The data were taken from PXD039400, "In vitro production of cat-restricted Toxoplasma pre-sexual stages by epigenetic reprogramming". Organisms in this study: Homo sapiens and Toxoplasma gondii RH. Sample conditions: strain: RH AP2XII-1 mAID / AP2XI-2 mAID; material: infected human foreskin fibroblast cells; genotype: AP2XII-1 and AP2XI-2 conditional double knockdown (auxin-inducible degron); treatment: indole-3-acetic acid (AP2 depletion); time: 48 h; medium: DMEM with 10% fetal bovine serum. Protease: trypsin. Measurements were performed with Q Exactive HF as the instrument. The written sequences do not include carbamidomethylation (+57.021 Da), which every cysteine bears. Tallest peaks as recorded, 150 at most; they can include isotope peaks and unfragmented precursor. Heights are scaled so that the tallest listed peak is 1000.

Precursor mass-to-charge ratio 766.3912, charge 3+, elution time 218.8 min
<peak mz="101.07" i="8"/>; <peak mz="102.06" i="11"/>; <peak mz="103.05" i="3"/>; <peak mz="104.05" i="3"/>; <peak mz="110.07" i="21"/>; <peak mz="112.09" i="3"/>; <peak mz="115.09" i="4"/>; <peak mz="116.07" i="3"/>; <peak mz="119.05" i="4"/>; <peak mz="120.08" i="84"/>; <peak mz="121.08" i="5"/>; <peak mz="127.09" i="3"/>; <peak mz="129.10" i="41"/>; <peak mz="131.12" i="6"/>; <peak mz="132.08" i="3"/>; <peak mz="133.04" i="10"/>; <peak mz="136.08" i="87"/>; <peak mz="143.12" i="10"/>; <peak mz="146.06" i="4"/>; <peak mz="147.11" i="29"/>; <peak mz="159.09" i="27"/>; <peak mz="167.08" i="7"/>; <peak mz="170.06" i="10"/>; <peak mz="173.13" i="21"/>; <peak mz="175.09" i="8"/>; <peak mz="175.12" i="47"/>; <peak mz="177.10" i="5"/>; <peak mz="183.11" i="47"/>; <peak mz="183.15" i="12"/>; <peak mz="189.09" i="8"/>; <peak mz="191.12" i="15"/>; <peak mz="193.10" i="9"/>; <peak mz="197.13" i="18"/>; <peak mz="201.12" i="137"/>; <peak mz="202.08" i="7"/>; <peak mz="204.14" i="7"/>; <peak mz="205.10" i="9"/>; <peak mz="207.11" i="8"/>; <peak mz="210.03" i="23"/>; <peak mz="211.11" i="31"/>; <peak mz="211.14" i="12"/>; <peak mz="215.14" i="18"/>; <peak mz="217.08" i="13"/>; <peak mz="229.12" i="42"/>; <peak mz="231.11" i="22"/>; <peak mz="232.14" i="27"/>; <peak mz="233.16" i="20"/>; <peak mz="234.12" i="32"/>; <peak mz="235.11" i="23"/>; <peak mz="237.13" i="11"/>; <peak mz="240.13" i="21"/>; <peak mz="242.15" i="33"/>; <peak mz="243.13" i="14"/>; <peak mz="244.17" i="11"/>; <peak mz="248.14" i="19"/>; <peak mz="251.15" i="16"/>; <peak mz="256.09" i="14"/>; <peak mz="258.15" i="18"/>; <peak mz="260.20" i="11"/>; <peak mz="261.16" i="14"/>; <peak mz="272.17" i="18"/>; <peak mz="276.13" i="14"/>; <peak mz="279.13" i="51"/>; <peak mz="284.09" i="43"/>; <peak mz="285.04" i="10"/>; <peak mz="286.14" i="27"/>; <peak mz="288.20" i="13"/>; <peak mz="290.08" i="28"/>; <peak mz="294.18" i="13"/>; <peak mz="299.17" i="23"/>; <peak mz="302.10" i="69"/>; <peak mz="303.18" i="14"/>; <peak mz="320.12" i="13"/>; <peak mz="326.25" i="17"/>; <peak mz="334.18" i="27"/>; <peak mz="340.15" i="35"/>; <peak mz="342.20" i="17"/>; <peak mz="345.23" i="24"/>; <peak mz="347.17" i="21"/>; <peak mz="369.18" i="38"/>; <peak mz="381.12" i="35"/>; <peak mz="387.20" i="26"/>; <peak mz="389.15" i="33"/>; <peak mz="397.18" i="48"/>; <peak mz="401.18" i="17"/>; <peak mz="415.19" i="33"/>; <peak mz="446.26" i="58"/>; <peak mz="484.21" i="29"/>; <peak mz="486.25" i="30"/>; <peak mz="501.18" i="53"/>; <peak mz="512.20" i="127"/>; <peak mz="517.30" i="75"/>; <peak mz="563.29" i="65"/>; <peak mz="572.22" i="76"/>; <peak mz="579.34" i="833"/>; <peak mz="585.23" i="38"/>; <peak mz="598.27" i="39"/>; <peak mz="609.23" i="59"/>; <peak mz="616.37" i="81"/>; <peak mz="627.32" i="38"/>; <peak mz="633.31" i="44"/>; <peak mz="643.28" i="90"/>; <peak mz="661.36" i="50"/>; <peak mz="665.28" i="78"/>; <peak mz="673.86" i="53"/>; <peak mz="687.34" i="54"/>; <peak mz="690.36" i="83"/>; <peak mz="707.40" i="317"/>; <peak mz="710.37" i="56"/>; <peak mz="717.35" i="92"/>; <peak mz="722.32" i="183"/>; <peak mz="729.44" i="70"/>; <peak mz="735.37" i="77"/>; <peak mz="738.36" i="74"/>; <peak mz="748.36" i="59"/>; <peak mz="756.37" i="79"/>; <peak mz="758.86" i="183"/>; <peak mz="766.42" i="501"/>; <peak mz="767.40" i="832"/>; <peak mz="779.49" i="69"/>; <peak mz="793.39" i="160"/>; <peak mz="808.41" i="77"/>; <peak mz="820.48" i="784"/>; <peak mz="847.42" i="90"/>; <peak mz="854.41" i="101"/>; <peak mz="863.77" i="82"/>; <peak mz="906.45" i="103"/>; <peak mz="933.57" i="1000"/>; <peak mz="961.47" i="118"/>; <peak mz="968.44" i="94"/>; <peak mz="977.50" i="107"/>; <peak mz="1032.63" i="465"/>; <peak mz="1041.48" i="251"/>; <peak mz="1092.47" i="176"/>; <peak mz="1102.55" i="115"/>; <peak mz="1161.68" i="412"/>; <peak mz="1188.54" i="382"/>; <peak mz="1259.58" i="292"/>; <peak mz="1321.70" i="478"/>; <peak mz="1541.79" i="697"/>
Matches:
#1 EVEGDLLGYCEVILQPHLGR 0.99
Precursor error: -0.2 ppm | Intensity explained: 49% | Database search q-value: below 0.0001 | From protein: Acetyltransferase domain-containing protein (BN1205_103473, V4ZH81) | Residues: 425-444 | Taxon: Toxoplasma gondii | Residues whose order the peaks leave open: E1-V2, E3-G4, D5-L7, G8-Y9, P16-H17
Assignments: Imm-Q 101.07; a1 102.06; Imm-H 110.07; Imm-R-NH3 112.09; Imm-C(cam) 133.04; Imm-Y 136.08; y1 175.12; a2 201.12; b2-H2O 211.11; b2 229.12; y2 232.14; LQ internal 242.15; HL internal 251.15; EGD-H2O internal 284.09; VEG internal 286.14; CE internal 290.08; EGD internal 302.10; VIL internal 326.25; LGY internal 334.18; b3-H2O 340.15; y3 345.23; GYC internal 381.12; b4-H2O 397.18; b4 415.19; b5-H2O 512.20; y5 579.34; y11²⁺ 661.36; y6-NH3 690.36; y6 707.40; b7-H2O 738.36; y7 820.48; y8 933.57; y9 1032.63; y10 1161.68; y11 1321.70; y13 1541.79